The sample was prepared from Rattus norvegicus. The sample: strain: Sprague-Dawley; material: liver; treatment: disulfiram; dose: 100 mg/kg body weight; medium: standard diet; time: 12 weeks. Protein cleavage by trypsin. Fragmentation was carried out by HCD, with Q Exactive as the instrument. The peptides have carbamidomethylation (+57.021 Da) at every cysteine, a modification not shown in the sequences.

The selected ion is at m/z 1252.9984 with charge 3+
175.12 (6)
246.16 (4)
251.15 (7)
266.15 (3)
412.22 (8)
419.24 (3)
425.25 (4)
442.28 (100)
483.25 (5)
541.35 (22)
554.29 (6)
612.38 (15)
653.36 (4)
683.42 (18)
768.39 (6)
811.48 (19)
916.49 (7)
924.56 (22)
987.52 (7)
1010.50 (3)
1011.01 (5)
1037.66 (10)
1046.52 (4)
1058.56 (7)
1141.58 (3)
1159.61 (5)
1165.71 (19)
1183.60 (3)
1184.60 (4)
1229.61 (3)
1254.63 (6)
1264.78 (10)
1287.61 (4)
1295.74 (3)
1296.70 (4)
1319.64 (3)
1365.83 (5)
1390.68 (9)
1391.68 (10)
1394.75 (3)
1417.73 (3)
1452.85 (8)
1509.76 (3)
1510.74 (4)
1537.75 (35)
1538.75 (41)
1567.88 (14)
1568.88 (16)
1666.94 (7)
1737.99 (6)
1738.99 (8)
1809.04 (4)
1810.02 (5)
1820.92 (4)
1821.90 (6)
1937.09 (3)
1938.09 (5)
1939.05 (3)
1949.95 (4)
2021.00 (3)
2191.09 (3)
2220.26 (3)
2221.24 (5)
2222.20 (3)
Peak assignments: 175.12 (y1); 246.16 (y2); 251.15 (b2); 266.15 (int(PAP)); 412.22 (int(PSVQ)); 419.24 (b4); 425.25 (y4-NH3); 442.28 (y4); 483.25 (int(PSVQA)); 541.35 (y5); 554.29 (int(PSVQAA)); 612.38 (y6); 683.42 (y7); 811.48 (y8); 916.49 (b9); 924.56 (y9); 987.52 (b10); 1010.50 (b20++); 1011.01 (b20++ M+1); 1058.56 (b11); 1159.61 (b12); 1165.71 (y11); 1264.78 (y12); 1319.64 (b13); 1365.83 (y13); 1390.68 (b14); 1391.68 (b14 M+1); 1452.85 (y14); 1509.76 (a15); 1537.75 (b15); 1538.75 (b15 M+1); 1567.88 (y15); 1568.88 (y15 M+1); 1666.94 (y16); 1737.99 (y17); 1738.99 (y17 M+1); 1809.04 (y18); 1820.92 (b18); 1937.09 (y19); 1938.09 (y19 M+1); 2220.26 (y22); 2221.24 (y22 M+1)
Proposed peptide: LHPAPEATVAATCAFPSVQAAVDSTVQILQAAVPVAR
Posterior probability: 99%
Elemental formula: C166H270N46O51S; Monoisotopic mass: 3755.9669 Da; Precursor mass error: +1.7 ppm; Bonds covered: 26 of 36; Source protein: D-lactate dehydrogenase (cytochrome) (Ldhd, Q7TPJ4); Residues: 251-287; Organism: Rattus norvegicus; Observed mass: 3755.973 Da